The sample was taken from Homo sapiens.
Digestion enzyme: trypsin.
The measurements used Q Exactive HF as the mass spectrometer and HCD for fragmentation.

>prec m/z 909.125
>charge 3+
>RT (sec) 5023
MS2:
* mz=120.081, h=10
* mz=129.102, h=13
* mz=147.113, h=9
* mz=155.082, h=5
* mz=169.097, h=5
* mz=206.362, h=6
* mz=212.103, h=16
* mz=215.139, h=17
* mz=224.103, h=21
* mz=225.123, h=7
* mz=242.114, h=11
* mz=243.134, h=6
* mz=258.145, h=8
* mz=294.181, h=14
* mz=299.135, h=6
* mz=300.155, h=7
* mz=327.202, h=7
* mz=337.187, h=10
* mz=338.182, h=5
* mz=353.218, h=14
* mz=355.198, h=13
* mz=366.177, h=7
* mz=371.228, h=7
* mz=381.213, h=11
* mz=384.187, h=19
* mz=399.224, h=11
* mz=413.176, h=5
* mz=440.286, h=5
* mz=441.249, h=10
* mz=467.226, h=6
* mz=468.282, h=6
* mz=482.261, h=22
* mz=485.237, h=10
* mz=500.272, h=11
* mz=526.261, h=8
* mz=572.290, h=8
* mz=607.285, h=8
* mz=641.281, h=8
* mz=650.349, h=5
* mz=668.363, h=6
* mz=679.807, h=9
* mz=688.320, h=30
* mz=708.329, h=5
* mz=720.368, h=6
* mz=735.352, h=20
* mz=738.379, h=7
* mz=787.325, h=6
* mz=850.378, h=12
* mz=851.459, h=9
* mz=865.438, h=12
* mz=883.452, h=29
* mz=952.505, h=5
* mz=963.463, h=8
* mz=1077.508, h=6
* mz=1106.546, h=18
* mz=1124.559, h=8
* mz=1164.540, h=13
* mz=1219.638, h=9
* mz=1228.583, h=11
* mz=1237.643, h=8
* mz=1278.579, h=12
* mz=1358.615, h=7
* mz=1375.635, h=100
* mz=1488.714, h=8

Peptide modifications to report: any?
No.

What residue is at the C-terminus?
It is lysine (K).

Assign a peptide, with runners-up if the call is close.
EIGVTPASQPGSIIPNSNLDYMFFK [99%]

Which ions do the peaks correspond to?
1375.635 y11
688.320 y11(2+)
883.452 b9
482.261 b5-H2O
224.103 PGS-H2O internal
735.352 y5
384.187 PASQ internal
1106.546 b12-H2O
215.139 a2
212.103 PN internal
294.181 y2
129.102 y1-H2O
355.198 GVTP internal
1164.540 y9
865.438 b9-H2O
850.378 y6
1278.579 y10
500.272 b5
242.114 PGS internal
381.213 b4-H2O
399.224 b4
441.249 y3
120.081 immonium F
147.113 y1
679.807 y11-NH3(2+)
1219.638 b13-H2O
1124.559 b12
963.463 y7
572.290 y4
1237.643 b13
258.145 GVT internal
526.261 PNSNL internal
1488.714 y12
371.228 a4
300.155 b3
1358.615 y11-NH3
225.123 b2-H2O
468.282 PGSII internal
668.363 b7
1077.508 y8
243.134 b2
299.135 PNS internal
169.097 PA internal
650.349 b7-H2O
155.082 PG internal
413.176 PNSN internal

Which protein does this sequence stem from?
NACHT, LRR and PYD domains-containing protein 11 (NLRP11, P59045), residues 990 to 1014.

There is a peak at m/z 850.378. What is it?
The identity of the m/z 850.378 peak is y6: the last 6 residues (DYMFFK), charge 1+.